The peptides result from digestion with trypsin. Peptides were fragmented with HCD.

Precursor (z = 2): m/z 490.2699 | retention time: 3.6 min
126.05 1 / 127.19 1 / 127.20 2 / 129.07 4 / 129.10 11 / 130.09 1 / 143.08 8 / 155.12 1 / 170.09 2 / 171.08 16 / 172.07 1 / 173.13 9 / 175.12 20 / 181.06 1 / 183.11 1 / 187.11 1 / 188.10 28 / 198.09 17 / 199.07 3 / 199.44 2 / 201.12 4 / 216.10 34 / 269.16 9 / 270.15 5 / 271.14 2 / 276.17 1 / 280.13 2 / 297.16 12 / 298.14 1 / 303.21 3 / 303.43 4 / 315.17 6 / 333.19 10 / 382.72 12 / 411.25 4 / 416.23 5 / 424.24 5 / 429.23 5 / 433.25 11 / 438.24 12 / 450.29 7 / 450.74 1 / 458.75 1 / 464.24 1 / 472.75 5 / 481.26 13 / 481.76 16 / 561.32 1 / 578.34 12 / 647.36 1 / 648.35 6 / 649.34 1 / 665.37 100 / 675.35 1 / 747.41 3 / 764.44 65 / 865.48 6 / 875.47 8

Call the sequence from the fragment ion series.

Precursor: m/z 490.2699; charge: 2+; neutral mass: 978.525 Da.

Series: y; read from: C-terminus; start: water plus a proton (19.018):
y1 175.12: +156.10 = R
y2 303.21: +128.09 = K
y4 578.34: +275.13 = tentatively F + Q, or K + M(+15.99), order unknown
y5 665.37: +87.03 = S
y6 764.44: +99.07 = V
y7 865.48: +101.04 = T
Last y ion to whole peptide (MH+): 114.05 = N

b ions in order from the N-terminus, measured from a proton (1.007):
b2 216.10: +215.09 = tentatively N + T, or Q + S, order unknown
b3 315.17: +99.07 = V

Partial sequence: NTVS{275.13}KR.

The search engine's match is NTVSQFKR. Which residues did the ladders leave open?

275.13 Da is QF, whose residues add up to 275.127.
The peptide's calculated mass is 978.525 Da.

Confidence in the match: 99%
Fragment ions: 173.13 -> int TV-CO | 175.12 -> y1 | 183.11 -> int TV-H2O | 187.11 -> int VS | 188.10 -> a2 | 198.09 -> b2-H2O | 199.07 -> b2-NH3 | 201.12 -> int TV | 216.10 -> b2 | 297.16 -> b3-H2O | 298.14 -> b3-NH3 | 303.21 -> y2 | 315.17 -> b3 | 333.19 -> y5²⁺ | 382.72 -> y6²⁺ | 424.24 -> y7-H2O²⁺ | 433.25 -> y7²⁺ | 481.26 -> precursor-H2O²⁺ | 481.76 -> precursor-NH3²⁺ | 561.32 -> y4-NH3 | 578.34 -> y4 | 647.36 -> y5-H2O | 648.35 -> y5-NH3 | 665.37 -> y5 | 747.41 -> y6-NH3 | 764.44 -> y6 | 865.48 -> y7